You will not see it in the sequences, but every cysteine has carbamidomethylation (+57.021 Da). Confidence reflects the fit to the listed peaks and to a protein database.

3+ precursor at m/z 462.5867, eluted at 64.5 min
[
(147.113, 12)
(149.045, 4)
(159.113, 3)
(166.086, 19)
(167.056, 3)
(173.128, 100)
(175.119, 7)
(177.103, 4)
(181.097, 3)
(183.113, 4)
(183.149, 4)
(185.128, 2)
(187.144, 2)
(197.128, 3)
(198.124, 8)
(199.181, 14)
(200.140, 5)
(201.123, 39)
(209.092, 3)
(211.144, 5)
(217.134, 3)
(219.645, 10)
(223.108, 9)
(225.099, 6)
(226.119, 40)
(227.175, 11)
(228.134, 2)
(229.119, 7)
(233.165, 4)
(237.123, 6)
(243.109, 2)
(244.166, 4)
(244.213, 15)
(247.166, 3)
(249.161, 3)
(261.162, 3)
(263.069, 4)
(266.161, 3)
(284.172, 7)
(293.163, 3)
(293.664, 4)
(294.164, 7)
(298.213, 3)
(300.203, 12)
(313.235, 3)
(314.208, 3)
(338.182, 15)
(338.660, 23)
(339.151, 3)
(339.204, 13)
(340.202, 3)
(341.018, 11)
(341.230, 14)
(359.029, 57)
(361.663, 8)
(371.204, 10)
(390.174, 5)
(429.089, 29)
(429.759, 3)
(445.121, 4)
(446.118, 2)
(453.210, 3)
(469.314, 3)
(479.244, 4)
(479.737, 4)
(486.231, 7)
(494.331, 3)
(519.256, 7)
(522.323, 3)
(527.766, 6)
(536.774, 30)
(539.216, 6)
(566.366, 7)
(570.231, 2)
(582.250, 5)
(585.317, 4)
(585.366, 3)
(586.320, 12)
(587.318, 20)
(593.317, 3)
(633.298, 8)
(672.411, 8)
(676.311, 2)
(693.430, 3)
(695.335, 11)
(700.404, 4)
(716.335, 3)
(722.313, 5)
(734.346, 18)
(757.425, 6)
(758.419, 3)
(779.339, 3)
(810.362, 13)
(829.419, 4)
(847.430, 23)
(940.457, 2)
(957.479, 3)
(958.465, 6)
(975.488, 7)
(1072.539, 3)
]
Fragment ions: 147.113 y1, 284.172 y2, 371.204 y3, 486.231 y4, 633.298 y5, 734.346 y6, 847.430 y7, 975.488 y8, 1072.539 y9, 536.774 y9++, 593.317 y10++, 201.123 b2, 314.208 b3, 266.161 y2-H2O, 177.103 y3-H2O++, 716.335 y6-H2O, 829.419 y7-H2O, 957.479 y8-H2O, 958.465 y8-NH3, 479.244 y8-H2O++, 479.737 y8-NH3++, 527.766 y9-H2O++, 183.113 b2-H2O, 173.128 a2, 339.204 internal IPQ, 587.318 internal PQLTF
Top candidate: SIIPQLTFDSHK (prob. 99%)
Mass error: +2.3 ppm
Bond coverage: 10 of 11
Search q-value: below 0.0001
From protein: ATP-dependent (S)-NAD(P)H-hydrate dehydratase (EHI_194450, C4LZV8)
Observed mass: 1384.738 Da

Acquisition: Species of origin: Entamoeba histolytica HM-1:IMSS. Recorded for this sample: strain: HM-1:IMSS; material: trophozoites; genotype: HA-EhRacM overexpression; treatment: DSP crosslinking; medium: BIS medium; extract: anti-HA co-immunoprecipitation eluate. The proteins underwent trypsin digestion. Spectra from Orbitrap Fusion Lumos.